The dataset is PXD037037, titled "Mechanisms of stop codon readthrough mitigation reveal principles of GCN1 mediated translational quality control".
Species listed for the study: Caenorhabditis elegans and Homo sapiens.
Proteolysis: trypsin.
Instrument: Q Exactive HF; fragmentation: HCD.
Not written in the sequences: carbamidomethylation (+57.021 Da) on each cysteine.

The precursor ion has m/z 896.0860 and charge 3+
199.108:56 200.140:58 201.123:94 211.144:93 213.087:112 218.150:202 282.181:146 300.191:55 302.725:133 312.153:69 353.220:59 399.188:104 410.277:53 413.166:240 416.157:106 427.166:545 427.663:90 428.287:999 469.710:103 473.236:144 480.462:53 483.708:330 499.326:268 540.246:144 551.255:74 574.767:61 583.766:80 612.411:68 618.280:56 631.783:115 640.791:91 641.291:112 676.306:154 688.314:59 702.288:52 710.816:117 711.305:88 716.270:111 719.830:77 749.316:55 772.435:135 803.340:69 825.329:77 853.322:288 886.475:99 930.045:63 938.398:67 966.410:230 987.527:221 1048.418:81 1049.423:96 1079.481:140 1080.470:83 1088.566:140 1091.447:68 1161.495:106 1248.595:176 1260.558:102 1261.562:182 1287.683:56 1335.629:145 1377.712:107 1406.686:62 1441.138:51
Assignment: YDHANDHIISNASCTTNCLAPLAK
Conf.: 0.99
Modifications: only the fixed ones; Elemental formula: C112H176N34O39S2; Calculated monoisotopic mass: 2685.2275 Da; Precursor error: +3.2 ppm; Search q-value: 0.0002; Neutral mass: 2685.236 Da; Order not fixed by the main ion series: Y1-H3, A4-D6, P21-L22, A23-K24
Fragment ions:
199.108 56 ?
200.140 58 y(2)-H2O
201.123 94 y(2)-NH3
211.144 93 int(PL)
213.087 112 ?
218.150 202 y(2)
282.181 146 int(LAP)
300.191 55 ?
302.725 133 ?
312.153 69 ?
353.220 59 int(APLA)
399.188 104 ?
410.277 53 y(4)-H2O
413.166 240 ?
416.157 106 b(3)
427.166 545 b(7)^2+
427.663 90 ?
428.287 999 y(4)
469.710 103 ?
473.236 144 ?
480.462 53 ?
483.708 330 b(8)^2+
499.326 268 y(5)
540.246 144 b(9)^2+
551.255 74 ?
574.767 61 b(10)-H2O^2+
583.766 80 b(10)^2+
612.411 68 y(6)
618.280 56 ?
631.783 115 b(11)-H2O^2+
640.791 91 b(11)^2+
641.291 112 b(11)^2+ M+1
676.306 154 b(12)^2+
688.314 59 ?
702.288 52 ?
710.816 117 b(13)-H2O^2+
711.305 88 b(13)-NH3^2+
716.270 111 b(6)
719.830 77 b(13)^2+
749.316 55 ?
772.435 135 y(7)
803.340 69 ?
825.329 77 a(7)
853.322 288 b(7)
886.475 99 y(8)
930.045 63 ?
938.398 67 ?
966.410 230 b(8)
987.527 221 y(9)
1048.418 81 ?
1049.423 96 ?
1079.481 140 b(9)
1080.470 83 ?
1088.566 140 y(10)
1091.447 68 ?
1161.495 106 ?
1248.595 176 y(11)
1260.558 102 ?
1261.562 182 b(23)-H2O^2+
1287.683 56 ?
1335.629 145 y(12)
1377.712 107 ?
1406.686 62 y(13)
1441.138 51 ?